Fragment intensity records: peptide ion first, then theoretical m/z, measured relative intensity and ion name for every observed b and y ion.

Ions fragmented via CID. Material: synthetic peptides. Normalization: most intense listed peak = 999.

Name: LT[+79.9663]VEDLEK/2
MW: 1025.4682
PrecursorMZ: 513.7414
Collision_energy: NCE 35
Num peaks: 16
147.113 20 y1
252.637 10 y4 2+
276.155 60 y2
295.105 270 b2
366.692 20 y6 2+
389.239 270 y3
394.174 30 b3
457.199 260 y7 2+
504.266 929 y4
523.216 30 b4
633.309 729 y5
638.243 110 b5
732.377 999 y6
751.327 10 b6
880.370 30 b7
913.391 230 y7

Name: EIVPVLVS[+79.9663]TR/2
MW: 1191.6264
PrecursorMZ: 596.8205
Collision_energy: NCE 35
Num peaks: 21
175.119 20 y1
243.134 220 b2
276.167 60 y2
328.162 10 y5 2+
342.202 220 b3
377.697 200 y6 2+
426.223 999 y7 2+
439.255 30 b4
443.165 290 y3
475.757 220 y8 2+
532.299 60 y9 2+
538.324 70 b5
542.233 180 y4
651.408 60 b6
655.317 210 y5
750.476 70 b7
754.386 40 y6
851.439 989 y7
917.474 10 b8
950.507 90 y8
1018.522 40 b9

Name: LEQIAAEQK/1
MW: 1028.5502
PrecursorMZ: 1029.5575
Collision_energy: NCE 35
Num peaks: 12
371.193 300 b3
404.214 160 y3
475.251 899 y4
484.277 140 b4
546.288 999 y5
555.314 290 b5
626.351 500 b6
659.372 549 y6
755.393 869 b7
787.431 529 y7
883.452 420 b8
916.473 80 y8

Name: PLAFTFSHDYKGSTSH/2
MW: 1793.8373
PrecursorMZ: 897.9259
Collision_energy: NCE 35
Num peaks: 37
282.181 100 b3
344.156 50 y3
429.250 67 b4
431.188 50 y4
488.210 350 y5
508.745 33 b9 2+
516.231 50 y9 2+
530.297 117 b5
559.747 50 y10 2+
590.277 50 b10 2+
616.305 300 y6
633.281 100 y11 2+
654.325 50 b11 2+
677.366 83 b6
682.835 50 b12 2+
683.805 283 y12 2+
726.351 100 b13 2+
757.339 500 y13 2+
764.398 117 b7
776.875 250 b14 2+
779.368 849 y7
792.857 999 y14 2+
820.391 699 b15 2+
849.400 350 y15 2+
1016.484 882 b9
1031.454 433 y9
1118.486 733 y10
1179.547 316 b10
1265.555 433 y11
1307.642 433 b11
1364.663 83 b12
1366.602 450 y12
1451.695 117 b13
1513.671 83 y13
1552.743 166 b14
1584.708 67 y14
1639.775 366 b15